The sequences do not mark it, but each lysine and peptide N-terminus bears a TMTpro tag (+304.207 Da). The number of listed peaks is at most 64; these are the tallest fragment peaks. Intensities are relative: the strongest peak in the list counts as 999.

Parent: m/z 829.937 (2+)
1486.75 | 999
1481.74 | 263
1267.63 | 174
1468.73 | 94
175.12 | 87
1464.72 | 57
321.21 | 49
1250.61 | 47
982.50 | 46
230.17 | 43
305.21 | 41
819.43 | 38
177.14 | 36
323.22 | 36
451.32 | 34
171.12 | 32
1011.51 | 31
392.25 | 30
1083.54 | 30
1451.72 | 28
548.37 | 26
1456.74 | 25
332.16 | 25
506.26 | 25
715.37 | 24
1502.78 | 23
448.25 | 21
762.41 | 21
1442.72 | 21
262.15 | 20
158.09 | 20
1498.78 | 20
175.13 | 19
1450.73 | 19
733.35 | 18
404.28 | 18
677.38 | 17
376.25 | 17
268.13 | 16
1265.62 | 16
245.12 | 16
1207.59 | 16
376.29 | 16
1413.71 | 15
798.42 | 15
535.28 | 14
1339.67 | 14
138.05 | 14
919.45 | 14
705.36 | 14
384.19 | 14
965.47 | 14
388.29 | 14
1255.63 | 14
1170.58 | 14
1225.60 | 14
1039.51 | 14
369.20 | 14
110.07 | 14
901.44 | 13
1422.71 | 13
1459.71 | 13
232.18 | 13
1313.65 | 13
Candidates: unassigned
Measured neutral mass: 1657.859 Da

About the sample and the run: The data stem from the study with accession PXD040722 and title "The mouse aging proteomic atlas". Species: Mus musculus. The sample: strain: C57BL/6J; genotype: wild type; mixed in run: ages 6, 15, 24 and 30 months. Digestion enzyme: trypsin. The instrument in this experiment was Orbitrap Fusion Lumos.